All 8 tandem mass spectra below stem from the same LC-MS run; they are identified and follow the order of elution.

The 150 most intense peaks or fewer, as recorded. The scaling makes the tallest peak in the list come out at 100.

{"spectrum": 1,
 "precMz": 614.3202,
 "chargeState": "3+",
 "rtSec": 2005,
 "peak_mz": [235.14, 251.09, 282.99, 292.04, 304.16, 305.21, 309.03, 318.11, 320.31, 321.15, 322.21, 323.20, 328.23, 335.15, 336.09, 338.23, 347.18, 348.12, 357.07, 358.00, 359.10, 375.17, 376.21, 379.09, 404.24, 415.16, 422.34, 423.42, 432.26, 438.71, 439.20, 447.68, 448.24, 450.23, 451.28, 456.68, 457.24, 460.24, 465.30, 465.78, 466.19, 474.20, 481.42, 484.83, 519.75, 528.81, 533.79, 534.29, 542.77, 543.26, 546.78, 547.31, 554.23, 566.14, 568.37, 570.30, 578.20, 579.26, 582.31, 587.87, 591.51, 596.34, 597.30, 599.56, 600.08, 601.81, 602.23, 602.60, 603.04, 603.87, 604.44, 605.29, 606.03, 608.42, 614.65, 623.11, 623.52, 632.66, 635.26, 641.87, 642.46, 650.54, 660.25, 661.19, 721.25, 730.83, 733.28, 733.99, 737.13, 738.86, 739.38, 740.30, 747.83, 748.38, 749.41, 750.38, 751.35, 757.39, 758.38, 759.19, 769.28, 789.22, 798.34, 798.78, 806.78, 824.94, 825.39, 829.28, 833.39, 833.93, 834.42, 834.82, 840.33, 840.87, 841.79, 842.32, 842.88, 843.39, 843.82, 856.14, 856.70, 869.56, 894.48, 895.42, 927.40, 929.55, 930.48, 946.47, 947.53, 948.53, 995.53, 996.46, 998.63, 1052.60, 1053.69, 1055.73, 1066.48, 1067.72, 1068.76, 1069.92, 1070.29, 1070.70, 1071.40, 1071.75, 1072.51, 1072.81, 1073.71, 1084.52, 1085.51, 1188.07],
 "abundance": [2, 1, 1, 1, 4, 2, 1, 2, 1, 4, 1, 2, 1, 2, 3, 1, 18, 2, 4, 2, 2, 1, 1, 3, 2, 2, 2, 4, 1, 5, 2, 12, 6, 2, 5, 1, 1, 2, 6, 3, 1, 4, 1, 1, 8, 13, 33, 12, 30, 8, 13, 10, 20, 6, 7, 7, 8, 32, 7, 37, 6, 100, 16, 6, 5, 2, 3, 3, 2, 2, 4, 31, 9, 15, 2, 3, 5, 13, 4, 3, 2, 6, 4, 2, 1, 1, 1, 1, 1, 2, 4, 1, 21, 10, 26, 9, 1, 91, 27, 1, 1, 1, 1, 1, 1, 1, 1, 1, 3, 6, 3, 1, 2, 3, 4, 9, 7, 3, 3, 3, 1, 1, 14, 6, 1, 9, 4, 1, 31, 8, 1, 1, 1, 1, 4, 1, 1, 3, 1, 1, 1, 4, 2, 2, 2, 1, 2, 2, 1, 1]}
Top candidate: (tmtpro)-ATSANPTHPTPDTAR
P(correct): 99%
Alternatives: none
Explained intensity: 39% | Backbone bonds with an ion: 7 of 14 | Species: Streptomyces formicae | Observed mass: 1839.939 Da | Order not shown by the fragments: A1-N5, P6-T7, P11-D12, T13-A14
Annotated peaks:
* 347.18 = y3
* 660.25 = y6
* 757.39 = y7
* 894.48 = y8
* 447.68 = y8++
* 546.78 = y10++
* 749.41 = b5
* 947.53 = b7
* 1084.52 = b8
* 542.77 = b8++
* 641.87 = b10++
* 747.83 = b12++
* 833.93 = b14++
* 929.55 = b7-H2O
* 533.79 = b8-H2O++
* 608.42 = parent-H2O+++
* 661.19 = y6 isotope
* 750.38 = b5 isotope
* 758.38 = y7 isotope
* 895.42 = y8 isotope
* 948.53 = b7 isotope
* 1085.51 = b8 isotope

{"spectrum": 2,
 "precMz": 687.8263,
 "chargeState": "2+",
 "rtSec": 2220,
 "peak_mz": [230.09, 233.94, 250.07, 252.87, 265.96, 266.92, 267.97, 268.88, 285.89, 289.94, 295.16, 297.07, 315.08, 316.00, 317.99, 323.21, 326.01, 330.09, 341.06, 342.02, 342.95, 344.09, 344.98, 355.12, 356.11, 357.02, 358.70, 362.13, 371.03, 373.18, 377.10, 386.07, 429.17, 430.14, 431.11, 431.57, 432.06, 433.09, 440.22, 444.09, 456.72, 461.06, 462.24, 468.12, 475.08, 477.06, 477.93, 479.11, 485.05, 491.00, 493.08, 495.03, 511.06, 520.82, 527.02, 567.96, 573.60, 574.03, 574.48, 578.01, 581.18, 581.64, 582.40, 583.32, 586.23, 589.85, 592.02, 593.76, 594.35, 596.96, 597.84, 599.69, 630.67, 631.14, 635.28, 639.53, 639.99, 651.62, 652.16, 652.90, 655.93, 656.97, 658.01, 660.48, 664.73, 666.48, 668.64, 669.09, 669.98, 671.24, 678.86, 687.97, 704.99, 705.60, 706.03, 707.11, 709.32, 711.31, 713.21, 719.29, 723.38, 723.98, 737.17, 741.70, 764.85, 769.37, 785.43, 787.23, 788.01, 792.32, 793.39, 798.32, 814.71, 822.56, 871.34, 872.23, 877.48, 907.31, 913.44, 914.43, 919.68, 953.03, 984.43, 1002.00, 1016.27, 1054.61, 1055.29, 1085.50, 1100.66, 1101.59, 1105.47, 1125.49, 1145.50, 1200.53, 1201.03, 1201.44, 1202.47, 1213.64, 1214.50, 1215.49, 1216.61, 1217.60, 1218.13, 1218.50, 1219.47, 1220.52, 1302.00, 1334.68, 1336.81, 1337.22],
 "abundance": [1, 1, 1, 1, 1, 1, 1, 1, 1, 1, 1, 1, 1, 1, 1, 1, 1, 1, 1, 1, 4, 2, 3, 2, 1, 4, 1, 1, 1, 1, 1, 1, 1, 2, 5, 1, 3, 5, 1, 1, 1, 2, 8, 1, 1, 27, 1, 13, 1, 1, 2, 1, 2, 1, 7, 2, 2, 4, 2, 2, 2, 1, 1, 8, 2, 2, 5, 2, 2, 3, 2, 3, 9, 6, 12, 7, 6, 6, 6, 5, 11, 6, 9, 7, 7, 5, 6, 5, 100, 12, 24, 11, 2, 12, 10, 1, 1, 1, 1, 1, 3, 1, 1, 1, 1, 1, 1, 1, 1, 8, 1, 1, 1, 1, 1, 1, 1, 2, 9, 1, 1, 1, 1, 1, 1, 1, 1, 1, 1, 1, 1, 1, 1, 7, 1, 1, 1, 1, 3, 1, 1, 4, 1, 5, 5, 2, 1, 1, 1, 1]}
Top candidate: (tmtpro)-YDTNDATDR
P(correct): 90%
Alternatives: none
Explained intensity: 14% | Backbone bonds with an ion: 4 of 8 | Species: Streptomyces formicae | Observed mass: 1373.638 Da | Order not shown by the fragments: T3-D5, A6-D8
Annotated peaks:
* 462.24 = y4
* 792.32 = y7
* 907.31 = y8
* 583.32 = b2
* 913.44 = b5
* 1200.53 = b8
* 666.48 = b3-H2O
* 678.86 = parent-H2O++
* 793.39 = y7 isotope
* 914.43 = b5 isotope

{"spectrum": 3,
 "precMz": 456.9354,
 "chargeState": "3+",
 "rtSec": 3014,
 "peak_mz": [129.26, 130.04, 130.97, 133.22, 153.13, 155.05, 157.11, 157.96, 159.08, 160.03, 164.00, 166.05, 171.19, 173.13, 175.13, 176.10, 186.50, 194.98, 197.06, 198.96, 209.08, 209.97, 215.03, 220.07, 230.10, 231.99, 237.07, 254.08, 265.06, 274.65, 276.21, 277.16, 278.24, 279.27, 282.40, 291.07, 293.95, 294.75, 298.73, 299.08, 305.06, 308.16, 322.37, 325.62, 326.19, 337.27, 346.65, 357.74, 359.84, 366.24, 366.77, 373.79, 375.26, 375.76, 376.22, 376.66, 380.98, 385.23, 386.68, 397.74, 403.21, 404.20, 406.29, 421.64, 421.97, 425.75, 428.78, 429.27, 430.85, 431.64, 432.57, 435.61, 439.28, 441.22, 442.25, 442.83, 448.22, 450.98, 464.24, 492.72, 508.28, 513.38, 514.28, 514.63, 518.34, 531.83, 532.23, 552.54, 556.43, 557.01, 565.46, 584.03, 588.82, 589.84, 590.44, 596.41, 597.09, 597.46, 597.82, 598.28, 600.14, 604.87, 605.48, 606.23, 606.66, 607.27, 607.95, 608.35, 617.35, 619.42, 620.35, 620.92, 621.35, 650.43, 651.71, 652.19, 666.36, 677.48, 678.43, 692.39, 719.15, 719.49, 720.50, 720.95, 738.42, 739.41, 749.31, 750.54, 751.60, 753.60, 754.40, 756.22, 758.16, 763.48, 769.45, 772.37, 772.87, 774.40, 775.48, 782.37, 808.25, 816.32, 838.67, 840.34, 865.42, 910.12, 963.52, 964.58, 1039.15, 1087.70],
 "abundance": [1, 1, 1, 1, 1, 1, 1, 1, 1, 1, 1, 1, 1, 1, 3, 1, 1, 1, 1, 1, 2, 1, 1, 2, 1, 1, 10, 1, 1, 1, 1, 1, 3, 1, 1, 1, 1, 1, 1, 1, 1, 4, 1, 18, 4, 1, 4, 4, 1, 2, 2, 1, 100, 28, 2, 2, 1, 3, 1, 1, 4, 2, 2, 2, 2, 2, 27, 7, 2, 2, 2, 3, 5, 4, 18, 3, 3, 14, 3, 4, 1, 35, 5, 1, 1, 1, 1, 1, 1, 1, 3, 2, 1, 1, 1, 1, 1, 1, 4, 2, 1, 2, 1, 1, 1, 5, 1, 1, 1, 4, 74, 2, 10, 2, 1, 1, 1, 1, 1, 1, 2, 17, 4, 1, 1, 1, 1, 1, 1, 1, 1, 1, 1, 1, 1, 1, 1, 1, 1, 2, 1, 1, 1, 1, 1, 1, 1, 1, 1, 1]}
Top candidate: (tmtpro)-TVDVHAGPIR
P(correct): 99%
Alternatives: none
Explained intensity: 63% | Backbone bonds with an ion: 7 of 9 | Species: Streptomyces formicae | Observed mass: 1367.784 Da | Order not shown by the fragments: V2-D3, P8-I9
Annotated peaks:
* 175.13 = y1
* 385.23 = y3
* 442.25 = y4
* 513.38 = y5
* 650.43 = y6
* 325.62 = y6++
* 375.26 = y7++
* 406.29 = b1
* 620.35 = b3
* 719.49 = b4
* 428.78 = b5++
* 464.24 = b6++
* 492.72 = b7++
* 597.82 = b9++
* 450.98 = parent-H2O+++
* 514.28 = y5 isotope
* 720.50 = b4 isotope

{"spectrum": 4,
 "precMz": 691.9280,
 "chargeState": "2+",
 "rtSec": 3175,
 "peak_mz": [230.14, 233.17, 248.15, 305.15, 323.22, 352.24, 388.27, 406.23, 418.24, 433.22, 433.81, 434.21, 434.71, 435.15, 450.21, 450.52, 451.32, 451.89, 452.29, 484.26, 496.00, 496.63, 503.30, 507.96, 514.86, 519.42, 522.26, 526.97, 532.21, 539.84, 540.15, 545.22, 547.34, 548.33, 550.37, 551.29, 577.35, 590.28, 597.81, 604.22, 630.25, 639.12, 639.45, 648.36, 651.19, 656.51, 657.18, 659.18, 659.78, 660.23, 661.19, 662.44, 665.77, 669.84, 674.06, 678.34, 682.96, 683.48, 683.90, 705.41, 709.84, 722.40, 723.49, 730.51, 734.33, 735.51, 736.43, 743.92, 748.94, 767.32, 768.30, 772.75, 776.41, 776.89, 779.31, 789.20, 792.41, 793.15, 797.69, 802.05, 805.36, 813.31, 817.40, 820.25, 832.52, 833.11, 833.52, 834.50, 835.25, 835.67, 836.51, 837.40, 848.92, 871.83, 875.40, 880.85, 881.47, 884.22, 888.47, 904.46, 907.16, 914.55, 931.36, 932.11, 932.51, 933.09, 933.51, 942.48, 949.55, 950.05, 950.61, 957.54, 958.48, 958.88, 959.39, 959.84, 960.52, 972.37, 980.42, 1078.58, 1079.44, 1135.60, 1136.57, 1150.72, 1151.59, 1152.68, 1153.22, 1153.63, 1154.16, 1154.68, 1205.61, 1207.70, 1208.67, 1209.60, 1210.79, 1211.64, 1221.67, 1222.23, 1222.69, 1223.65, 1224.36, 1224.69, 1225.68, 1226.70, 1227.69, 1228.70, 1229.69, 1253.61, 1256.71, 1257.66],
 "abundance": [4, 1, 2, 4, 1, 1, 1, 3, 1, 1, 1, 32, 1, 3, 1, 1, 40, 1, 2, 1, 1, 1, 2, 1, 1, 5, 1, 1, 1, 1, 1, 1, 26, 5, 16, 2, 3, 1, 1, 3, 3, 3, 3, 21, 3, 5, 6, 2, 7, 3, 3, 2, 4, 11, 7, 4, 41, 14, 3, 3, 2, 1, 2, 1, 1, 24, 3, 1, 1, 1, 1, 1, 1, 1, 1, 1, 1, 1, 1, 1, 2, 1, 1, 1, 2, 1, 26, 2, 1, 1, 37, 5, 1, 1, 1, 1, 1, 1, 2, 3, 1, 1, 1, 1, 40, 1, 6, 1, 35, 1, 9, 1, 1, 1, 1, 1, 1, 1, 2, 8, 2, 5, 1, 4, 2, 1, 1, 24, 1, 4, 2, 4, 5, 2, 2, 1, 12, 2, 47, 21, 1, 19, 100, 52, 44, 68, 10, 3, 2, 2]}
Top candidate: (tmtpro)-EITGQVK(tmtpro)
P(correct): 99%
Alternatives: none
Explained intensity: 37% | Backbone bonds with an ion: 6 of 6 | Species: Streptomyces formicae | Observed mass: 1381.841 Da | Order not shown by the fragments: none
Annotated peaks:
* 451.32 = y1
* 550.37 = y2
* 678.34 = y3
* 735.51 = y4
* 836.51 = y5
* 949.55 = y6
* 434.21 = b1
* 547.34 = b2
* 648.36 = b3
* 705.41 = b4
* 833.52 = b5
* 932.51 = b6
* 406.23 = a1
* 519.42 = a2
* 682.96 = parent-H2O++
* 548.33 = b2 isotope
* 551.29 = y2 isotope
* 736.43 = y4 isotope
* 834.50 = b5 isotope
* 837.40 = y5 isotope

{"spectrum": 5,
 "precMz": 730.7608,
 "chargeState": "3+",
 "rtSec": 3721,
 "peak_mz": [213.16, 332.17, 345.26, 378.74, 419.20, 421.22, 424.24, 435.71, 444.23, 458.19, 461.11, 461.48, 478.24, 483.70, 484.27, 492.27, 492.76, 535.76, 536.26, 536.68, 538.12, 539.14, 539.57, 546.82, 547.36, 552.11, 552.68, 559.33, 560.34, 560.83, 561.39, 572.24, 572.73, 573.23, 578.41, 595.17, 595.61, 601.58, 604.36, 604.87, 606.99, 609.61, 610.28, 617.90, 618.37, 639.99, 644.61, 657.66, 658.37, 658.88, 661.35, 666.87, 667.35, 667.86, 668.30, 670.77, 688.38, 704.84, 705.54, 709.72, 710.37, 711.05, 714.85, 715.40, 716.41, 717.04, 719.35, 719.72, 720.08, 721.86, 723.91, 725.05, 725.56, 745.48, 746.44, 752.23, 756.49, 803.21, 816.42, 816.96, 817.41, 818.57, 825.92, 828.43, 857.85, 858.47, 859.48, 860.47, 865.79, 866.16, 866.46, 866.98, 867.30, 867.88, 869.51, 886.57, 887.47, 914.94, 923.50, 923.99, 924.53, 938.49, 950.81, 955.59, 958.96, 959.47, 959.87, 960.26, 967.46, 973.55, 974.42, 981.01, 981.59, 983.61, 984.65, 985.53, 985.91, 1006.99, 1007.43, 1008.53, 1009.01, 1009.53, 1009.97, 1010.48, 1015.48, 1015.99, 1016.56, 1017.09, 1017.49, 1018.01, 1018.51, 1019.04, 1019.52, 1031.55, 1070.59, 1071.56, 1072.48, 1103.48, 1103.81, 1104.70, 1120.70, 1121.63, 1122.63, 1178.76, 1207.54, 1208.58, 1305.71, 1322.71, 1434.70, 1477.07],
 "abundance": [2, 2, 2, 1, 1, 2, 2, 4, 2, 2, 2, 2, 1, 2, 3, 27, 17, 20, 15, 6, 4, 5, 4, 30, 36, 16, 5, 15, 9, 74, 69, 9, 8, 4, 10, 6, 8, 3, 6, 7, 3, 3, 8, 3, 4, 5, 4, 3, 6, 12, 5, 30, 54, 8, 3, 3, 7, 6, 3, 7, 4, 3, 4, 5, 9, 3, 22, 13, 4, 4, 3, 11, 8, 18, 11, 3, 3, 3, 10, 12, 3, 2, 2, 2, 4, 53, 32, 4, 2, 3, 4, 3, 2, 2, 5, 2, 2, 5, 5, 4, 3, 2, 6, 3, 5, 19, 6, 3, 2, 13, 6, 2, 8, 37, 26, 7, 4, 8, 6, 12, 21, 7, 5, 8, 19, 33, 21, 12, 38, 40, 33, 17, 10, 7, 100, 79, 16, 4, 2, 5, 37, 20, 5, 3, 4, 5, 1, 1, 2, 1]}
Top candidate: (tmtpro)-RPVVINHPDLGETIAVR
P(correct): 99%
Alternatives: none
Explained intensity: 44% | Backbone bonds with an ion: 13 of 16 | Species: Streptomyces formicae | Observed mass: 2189.261 Da | Order not shown by the fragments: R1-V4
Annotated peaks:
* 345.26 = y3
* 559.33 = y5
* 688.38 = y6
* 745.48 = y7
* 858.47 = y8
* 973.55 = y9
* 1070.59 = y10
* 535.76 = y10++
* 1207.54 = y11
* 604.36 = y11++
* 661.35 = y12++
* 1434.70 = y13
* 756.49 = b4
* 869.51 = b5
* 983.61 = b6
* 492.27 = b6++
* 1120.70 = b7
* 560.83 = b7++
* 667.35 = b9++
* 816.42 = b12++
* 578.41 = b13+++
* 959.47 = b15++
* 1009.01 = b16++
* 725.05 = parent-H2O+++
* 746.44 = y7 isotope
* 859.48 = y8 isotope
* 974.42 = y9 isotope
* 984.65 = b6 isotope
* 1071.56 = y10 isotope
* 1121.63 = b7 isotope

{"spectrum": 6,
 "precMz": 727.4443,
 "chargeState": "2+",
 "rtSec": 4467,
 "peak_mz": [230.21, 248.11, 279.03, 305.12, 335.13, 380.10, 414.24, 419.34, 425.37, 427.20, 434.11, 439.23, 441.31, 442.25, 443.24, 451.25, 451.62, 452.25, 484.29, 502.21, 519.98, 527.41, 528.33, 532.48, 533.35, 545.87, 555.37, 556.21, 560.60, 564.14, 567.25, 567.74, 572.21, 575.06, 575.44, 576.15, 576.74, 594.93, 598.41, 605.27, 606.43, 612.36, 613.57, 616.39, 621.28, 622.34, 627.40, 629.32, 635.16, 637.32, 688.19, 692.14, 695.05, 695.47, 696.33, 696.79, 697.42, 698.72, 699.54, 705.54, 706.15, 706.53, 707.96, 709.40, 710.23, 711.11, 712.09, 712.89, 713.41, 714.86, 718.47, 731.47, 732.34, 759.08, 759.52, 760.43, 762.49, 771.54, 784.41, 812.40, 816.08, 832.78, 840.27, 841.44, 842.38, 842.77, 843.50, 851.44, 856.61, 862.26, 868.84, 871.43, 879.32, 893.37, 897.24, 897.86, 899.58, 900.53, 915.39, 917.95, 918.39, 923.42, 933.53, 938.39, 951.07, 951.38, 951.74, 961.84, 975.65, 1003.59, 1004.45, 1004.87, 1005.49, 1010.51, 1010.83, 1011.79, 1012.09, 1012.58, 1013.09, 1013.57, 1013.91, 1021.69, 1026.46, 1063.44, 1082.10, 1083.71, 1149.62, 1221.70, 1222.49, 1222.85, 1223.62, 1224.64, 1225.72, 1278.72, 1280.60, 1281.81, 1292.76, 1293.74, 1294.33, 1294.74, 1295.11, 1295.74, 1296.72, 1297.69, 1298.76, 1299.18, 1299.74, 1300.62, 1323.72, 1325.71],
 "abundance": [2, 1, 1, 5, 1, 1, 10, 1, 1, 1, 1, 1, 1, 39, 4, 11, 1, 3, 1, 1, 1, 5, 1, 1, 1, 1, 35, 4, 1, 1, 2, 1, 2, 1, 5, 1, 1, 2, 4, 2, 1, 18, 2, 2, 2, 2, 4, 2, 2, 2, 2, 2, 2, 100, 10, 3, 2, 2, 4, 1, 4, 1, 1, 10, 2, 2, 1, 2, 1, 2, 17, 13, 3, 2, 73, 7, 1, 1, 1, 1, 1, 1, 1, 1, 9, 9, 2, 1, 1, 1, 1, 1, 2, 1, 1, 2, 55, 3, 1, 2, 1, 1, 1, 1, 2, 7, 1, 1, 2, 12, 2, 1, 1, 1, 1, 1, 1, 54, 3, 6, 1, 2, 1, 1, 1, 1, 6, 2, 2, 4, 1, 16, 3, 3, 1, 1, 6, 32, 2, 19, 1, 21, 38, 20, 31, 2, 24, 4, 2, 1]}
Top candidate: (tmtpro)-HLGFPFK(tmtpro)
P(correct): 99%
Alternatives: none
Explained intensity: 53% | Backbone bonds with an ion: 6 of 6 | Species: Streptomyces formicae | Observed mass: 1452.874 Da | Order not shown by the fragments: none
Annotated peaks:
* 451.25 = y1
* 598.41 = y2
* 695.47 = y3
* 842.38 = y4
* 899.58 = y5
* 1012.58 = y6
* 442.25 = b1
* 555.37 = b2
* 612.36 = b3
* 759.52 = b4
* 1003.59 = b6
* 414.24 = a1
* 527.41 = a2
* 731.47 = a4
* 975.65 = a6
* 718.47 = parent-H2O++
* 443.24 = b1 isotope
* 556.21 = b2 isotope
* 696.33 = y3 isotope
* 760.43 = b4 isotope
* 900.53 = y5 isotope
* 1004.45 = b6 isotope

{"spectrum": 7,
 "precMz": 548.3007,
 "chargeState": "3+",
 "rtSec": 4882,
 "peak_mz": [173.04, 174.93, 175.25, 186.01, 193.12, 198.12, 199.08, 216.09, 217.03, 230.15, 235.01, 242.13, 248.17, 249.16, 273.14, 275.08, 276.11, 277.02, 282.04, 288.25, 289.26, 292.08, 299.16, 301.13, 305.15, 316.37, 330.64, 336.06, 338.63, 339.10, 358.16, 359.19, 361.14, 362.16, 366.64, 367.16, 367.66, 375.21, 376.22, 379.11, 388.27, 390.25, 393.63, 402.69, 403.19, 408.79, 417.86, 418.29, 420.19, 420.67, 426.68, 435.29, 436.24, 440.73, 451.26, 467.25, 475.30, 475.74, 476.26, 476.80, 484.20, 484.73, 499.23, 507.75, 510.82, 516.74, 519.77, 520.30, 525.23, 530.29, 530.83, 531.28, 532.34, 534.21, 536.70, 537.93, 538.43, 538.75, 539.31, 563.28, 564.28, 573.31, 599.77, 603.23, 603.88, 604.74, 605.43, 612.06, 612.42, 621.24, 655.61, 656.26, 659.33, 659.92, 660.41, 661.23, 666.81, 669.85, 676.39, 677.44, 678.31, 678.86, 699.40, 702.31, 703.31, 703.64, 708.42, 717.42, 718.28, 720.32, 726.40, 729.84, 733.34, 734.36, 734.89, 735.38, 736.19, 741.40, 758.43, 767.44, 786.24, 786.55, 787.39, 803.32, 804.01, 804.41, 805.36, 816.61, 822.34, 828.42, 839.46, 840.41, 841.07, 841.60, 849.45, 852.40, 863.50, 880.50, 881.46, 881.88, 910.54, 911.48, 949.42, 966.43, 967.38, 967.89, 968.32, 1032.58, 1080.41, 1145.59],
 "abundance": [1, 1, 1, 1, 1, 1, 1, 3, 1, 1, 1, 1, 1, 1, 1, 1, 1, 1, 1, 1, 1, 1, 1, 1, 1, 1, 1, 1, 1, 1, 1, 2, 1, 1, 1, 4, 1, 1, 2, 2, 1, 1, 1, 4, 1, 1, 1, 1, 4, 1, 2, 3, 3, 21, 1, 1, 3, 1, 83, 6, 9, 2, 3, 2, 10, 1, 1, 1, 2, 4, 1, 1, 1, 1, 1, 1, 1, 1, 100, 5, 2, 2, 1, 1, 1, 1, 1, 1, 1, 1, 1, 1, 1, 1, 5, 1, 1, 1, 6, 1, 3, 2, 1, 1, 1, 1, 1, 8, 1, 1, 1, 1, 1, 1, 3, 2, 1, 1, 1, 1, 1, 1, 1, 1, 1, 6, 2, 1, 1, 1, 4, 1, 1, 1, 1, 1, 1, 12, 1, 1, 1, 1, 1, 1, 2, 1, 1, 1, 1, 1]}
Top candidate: (tmtpro)-AANDGAYLQFLR
P(correct): 90%
Alternatives: none
Explained intensity: 13% | Backbone bonds with an ion: 6 of 11 | Observed mass: 1641.880 Da | Order not shown by the fragments: A1-G5, Y7-L8
Annotated peaks:
* 435.29 = y3
* 563.28 = y4
* 839.46 = y6
* 420.19 = y6++
* 367.16 = b5++
* 804.41 = b6
* 402.69 = b6++
* 678.31 = b10++
* 734.89 = b11++
* 484.20 = b7++ or y8++
* 564.28 = y4 isotope
* 805.36 = b6 isotope
* 840.41 = y6 isotope

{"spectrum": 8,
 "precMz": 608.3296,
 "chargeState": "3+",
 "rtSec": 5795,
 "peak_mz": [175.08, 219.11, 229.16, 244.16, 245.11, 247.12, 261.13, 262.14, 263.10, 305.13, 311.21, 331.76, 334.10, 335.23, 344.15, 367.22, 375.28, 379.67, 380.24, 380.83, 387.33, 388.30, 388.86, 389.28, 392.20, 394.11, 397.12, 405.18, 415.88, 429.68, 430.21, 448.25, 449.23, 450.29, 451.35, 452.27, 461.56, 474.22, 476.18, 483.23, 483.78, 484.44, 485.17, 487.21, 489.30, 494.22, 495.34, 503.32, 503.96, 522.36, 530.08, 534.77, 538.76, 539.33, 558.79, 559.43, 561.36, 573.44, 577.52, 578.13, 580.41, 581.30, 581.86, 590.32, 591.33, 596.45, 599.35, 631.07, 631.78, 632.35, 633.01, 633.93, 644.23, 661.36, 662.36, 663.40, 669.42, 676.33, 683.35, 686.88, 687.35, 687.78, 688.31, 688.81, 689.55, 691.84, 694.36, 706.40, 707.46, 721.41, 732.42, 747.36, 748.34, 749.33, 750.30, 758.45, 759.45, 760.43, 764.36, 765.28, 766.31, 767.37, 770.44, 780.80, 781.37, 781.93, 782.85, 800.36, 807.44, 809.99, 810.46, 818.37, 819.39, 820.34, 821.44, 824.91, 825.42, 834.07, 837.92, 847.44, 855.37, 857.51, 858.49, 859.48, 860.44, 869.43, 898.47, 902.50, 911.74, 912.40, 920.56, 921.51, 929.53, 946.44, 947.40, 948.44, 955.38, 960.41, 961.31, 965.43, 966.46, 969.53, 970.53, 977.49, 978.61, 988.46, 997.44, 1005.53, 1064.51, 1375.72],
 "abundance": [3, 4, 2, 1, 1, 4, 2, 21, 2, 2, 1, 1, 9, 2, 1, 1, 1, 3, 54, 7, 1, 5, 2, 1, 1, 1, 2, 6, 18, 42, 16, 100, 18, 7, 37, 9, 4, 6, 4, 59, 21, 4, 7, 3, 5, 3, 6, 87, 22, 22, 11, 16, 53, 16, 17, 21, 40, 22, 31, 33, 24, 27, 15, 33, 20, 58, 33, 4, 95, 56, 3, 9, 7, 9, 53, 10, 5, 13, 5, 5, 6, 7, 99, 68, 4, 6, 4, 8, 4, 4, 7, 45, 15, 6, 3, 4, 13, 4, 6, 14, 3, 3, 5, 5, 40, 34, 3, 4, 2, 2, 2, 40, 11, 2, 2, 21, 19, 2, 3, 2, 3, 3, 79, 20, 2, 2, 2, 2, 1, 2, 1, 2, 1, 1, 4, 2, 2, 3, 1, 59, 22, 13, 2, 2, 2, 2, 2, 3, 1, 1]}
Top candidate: (tmtpro)-ELDPVFADALWSR
P(correct): 99%
Alternatives: none
Explained intensity: 55% | Backbone bonds with an ion: 10 of 12 | Observed mass: 1821.967 Da | Order not shown by the fragments: E1-D3
Annotated peaks:
* 175.08 = y1
* 262.14 = y2
* 448.25 = y3
* 561.36 = y4
* 632.35 = y5
* 747.36 = y6
* 818.37 = y7
* 965.43 = y8
* 483.23 = y8++
* 1064.51 = y9
* 581.30 = y10++
* 662.36 = b3
* 759.45 = b4
* 858.49 = b5
* 1005.53 = b6
* 503.32 = b6++
* 538.76 = b7++
* 596.45 = b8++
* 631.78 = b9++
* 1375.72 = b10
* 688.31 = b10++
* 781.37 = b11++
* 824.91 = b12++
* 430.21 = y3-H2O
* 800.36 = y7-H2O
* 530.08 = b7-H2O++
* 449.23 = y3 isotope
* 663.40 = b3 isotope
* 748.34 = y6 isotope
* 760.43 = b4 isotope
* 819.39 = y7 isotope
* 859.48 = b5 isotope
* 966.46 = y8 isotope

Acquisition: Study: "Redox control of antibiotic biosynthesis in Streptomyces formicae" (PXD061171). The biological source of the sample is Streptomyces formicae. The sample: material: whole-cell biomass; medium: SFM agar; time: 5 days growth. Proteins were subjected to digestion with trypsin. Peptides were fragmented with CID and the spectra were recorded on Orbitrap Eclipse. Fragments were measured at unit resolution, so match them within 0.5 m/z.